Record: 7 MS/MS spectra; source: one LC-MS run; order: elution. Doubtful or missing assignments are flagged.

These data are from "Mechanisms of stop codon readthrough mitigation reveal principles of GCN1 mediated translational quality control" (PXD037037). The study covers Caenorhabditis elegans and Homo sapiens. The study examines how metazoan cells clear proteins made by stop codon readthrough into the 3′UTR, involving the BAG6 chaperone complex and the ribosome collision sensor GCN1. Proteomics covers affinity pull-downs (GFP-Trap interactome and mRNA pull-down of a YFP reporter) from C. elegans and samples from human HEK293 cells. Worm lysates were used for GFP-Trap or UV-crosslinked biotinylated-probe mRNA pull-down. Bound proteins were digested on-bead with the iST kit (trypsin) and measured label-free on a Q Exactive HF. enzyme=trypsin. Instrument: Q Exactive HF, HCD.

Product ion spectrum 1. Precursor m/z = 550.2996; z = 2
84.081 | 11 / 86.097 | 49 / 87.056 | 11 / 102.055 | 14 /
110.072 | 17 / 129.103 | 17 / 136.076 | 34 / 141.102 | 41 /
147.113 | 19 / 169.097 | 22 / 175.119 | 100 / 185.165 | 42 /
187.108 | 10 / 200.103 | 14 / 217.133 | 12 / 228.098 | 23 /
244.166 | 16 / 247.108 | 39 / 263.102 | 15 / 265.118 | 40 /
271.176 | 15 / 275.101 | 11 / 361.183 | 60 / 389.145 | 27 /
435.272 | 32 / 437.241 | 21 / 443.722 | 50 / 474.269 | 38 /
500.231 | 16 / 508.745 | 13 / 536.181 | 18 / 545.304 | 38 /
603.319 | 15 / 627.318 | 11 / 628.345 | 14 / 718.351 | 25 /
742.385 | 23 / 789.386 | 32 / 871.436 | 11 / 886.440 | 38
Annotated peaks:
* 175.119 = y1
* 603.319 = y5
* 718.351 = y6
* 789.386 = y7
* 886.440 = y8
* 443.722 = y8++
* 185.165 = a2
* 86.097 = L/I immonium
* 87.056 = N immonium
Candidates:
1) VIPADNQSVR as its M+1 isotope 0.99
Calculated monoisotopic mass: 1097.5829 Da
Cleavages seen: 5 of 9
Taxon: Caenorhabditis elegans
Order not shown by the fragments: V1-I2, N6-V9

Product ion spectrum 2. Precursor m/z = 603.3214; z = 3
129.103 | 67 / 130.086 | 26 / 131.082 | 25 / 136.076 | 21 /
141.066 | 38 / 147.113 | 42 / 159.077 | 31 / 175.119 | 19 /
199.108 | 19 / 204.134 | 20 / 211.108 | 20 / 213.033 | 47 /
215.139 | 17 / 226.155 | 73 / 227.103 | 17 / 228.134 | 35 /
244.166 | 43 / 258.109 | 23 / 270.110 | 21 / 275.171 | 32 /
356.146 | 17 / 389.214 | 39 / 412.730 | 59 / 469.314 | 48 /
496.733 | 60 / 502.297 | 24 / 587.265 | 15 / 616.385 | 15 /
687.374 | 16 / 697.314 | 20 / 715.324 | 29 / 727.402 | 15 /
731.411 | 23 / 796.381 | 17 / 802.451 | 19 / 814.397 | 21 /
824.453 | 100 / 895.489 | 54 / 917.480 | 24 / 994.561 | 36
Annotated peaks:
* 147.113 = y1
* 244.166 = y2
* 469.314 = y4
* 727.402 = y6
* 824.453 = y7
* 412.730 = y7++
* 895.489 = y8
* 994.561 = y9
* 228.134 = b2
* 715.324 = b7
* 814.397 = b8
* 129.103 = y1-H2O
* 130.086 = y1-NH3
* 226.155 = y2-H2O
* 211.108 = b2-NH3
* 697.314 = b7-H2O
* 796.381 = b8-H2O
* 199.108 = int. PE-CO
* 227.103 = int. PE
* 258.109 = int. GEA
* 356.146 = int. PEE
Candidates:
1) VQTEGEAVVAPEEPKPK 0.99
Calculated monoisotopic mass: 1806.9363 Da
Cleavages seen: 9 of 16
Taxon: Caenorhabditis elegans
Order not shown by the fragments: V1-Q2, T3-A7, P14-K15

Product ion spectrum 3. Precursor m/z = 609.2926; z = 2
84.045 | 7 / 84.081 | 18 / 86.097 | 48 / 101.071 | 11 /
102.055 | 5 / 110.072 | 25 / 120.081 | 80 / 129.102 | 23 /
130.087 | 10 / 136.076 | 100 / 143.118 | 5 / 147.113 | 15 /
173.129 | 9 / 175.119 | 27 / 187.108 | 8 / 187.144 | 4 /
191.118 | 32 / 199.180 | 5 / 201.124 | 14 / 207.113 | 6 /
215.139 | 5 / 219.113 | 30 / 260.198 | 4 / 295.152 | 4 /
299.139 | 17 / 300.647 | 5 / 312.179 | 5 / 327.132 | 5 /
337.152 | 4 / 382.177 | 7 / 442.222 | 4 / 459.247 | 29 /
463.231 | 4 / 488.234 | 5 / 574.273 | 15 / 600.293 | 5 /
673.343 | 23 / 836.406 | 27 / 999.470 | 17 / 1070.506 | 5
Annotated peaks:
* 175.119 = y1
* 312.179 = y2
* 459.247 = y3
* 574.273 = y4
* 673.343 = y5
* 836.406 = y6
* 999.470 = y7
* 1070.506 = y8
* 219.113 = b2
* 382.177 = b3
* 295.152 = y2-NH3
* 442.222 = y3-NH3
* 191.118 = a2
* 299.139 = int. YY-CO
* 327.132 = int. YY
* 110.072 = H immonium
* 120.081 = F immonium
* 136.076 = Y immonium
Candidates:
1) FAYYVDFHR 0.99
Calculated monoisotopic mass: 1216.5665 Da
Cleavages seen: 8 of 8
Taxon: Caenorhabditis elegans
Order not shown by the fragments: none

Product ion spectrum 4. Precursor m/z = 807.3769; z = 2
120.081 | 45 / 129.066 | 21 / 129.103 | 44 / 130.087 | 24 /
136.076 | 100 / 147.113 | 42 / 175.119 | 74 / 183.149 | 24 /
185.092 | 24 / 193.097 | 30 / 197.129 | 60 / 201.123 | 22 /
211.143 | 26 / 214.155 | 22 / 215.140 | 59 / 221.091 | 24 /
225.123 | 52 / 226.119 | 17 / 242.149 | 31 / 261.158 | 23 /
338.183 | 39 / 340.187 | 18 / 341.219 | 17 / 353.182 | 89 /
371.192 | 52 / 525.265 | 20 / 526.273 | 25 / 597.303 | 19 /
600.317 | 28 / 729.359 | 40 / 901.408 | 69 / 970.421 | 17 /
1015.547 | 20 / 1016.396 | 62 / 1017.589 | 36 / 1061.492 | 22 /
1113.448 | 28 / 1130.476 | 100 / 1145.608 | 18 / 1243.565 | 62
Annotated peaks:
* 175.119 = y1
* 338.183 = y2
* 600.317 = y4
* 729.359 = y5
* 901.408 = y7
* 1130.476 = y9
* 1243.565 = y10
* 371.192 = b3
* 1113.448 = y9-NH3
* 225.123 = b2-H2O
* 353.182 = b3-H2O
* 215.140 = a2
* 214.155 = int. LQ-CO
* 242.149 = int. LQ
* 136.076 = Y immonium
Candidates:
1) ELQLNN(+0.98)GDEYVYR 0.95
2) ELQLN(+0.98)NGDEYVYR 0.05
The peaks do not settle the modification site.
Calculated monoisotopic mass: 1612.7369 Da
Cleavages seen: 7 of 12
Taxon: Caenorhabditis elegans
Order not shown by the fragments: E1-Q3, N5-N6, G7-D8, Y10-V11

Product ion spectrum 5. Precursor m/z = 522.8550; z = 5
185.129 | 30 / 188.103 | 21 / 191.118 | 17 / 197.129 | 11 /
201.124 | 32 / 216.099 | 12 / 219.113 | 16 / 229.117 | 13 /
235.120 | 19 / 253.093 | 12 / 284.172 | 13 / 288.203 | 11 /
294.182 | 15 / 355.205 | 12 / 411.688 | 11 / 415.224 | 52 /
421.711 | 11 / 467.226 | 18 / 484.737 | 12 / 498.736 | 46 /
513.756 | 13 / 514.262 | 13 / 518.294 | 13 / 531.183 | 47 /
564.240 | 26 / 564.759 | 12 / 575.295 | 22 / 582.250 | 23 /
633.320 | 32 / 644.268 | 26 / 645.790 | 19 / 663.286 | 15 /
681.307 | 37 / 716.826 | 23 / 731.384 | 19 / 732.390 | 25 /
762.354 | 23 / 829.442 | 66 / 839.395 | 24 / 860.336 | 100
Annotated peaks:
* 284.172 = y2
* 355.205 = y3
* 575.295 = y5
* 731.384 = y7
* 663.286 = b5
* 762.354 = b6
* 498.736 = b8++
* 645.790 = b10++
* 681.307 = b11++
* 716.826 = b12++
* 421.711 = y8-H2O++
* 732.390 = y7 isotope
Candidates:
1) YRNDNVPHMYAAFAVEGVGYAHK as its M+1 isotope 0.90
Calculated monoisotopic mass: 2608.2281 Da
Cleavages seen: 10 of 22
Taxon: Caenorhabditis elegans
Order not shown by the fragments: Y1-N5, P7-H8, M9-Y10, F13-E16, G17-V18, G19-Y20, H22-K23

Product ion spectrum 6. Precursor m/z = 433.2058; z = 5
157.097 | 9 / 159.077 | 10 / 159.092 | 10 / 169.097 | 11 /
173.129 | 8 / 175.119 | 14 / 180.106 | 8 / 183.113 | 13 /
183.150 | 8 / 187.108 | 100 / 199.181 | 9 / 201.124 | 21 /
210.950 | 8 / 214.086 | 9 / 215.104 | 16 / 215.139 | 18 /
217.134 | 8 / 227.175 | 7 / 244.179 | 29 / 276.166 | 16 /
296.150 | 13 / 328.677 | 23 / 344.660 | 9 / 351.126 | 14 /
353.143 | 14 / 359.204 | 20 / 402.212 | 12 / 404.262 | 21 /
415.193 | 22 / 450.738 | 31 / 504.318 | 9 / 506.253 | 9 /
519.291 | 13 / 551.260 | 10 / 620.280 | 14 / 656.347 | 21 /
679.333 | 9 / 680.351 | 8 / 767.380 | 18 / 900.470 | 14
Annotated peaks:
* 404.262 = y3
* 519.291 = y4
* 656.347 = y5
* 328.677 = y5++
* 402.212 = y6++
* 900.470 = y7
* 450.738 = y7++
* 679.333 = y11++
* 215.104 = b2
* 506.253 = y8-H2O++
* 187.108 = a2
* 159.077 = int. SA
* 159.092 = W immonium
Candidates:
1) DVSAFM(+15.99)HWAAEPFHDTRK as its M+1 isotope 0.80
2) DVSAFMH(+15.99)WAAEPFHDTRK as its M+1 isotope 0.05
3) other 0.15
The peaks do not settle the modification site.
Taxon: Caenorhabditis elegans

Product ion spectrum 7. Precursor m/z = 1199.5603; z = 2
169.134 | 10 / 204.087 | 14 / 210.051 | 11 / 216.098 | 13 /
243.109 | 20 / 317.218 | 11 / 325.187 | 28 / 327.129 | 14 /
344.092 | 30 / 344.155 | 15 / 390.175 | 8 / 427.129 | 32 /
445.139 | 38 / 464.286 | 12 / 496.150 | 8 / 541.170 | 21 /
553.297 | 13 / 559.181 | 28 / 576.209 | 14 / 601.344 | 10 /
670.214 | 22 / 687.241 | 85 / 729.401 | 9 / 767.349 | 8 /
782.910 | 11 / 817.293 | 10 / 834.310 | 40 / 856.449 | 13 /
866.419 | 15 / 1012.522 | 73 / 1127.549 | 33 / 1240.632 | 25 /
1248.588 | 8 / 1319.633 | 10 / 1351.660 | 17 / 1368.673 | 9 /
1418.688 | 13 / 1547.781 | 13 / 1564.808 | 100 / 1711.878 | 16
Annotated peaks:
* 317.218 = y3
* 464.286 = y4
* 601.344 = y5
* 729.401 = y6
* 1012.522 = y9
* 1127.549 = y10
* 1240.632 = y11
* 1564.808 = y14
* 782.910 = y14++
* 1711.878 = y15
* 856.449 = y15++
* 344.092 = b3
* 445.139 = b4
* 559.181 = b5
* 687.241 = b6
* 834.310 = b7
* 1351.660 = y12-NH3
* 1547.781 = y14-NH3
* 427.129 = b4-H2O
* 541.170 = b5-H2O
* 670.214 = b6-NH3
* 216.098 = int. TN
* 243.109 = int. NQ
* 325.187 = int. PVQ
* 344.155 = int. TNQ
* 390.175 = int. NQF
* 553.297 = int. PVQID
Candidates:
1) C(+39.99)EATNQFPVQIDGPEQHFAVK 0.70
2) other 0.30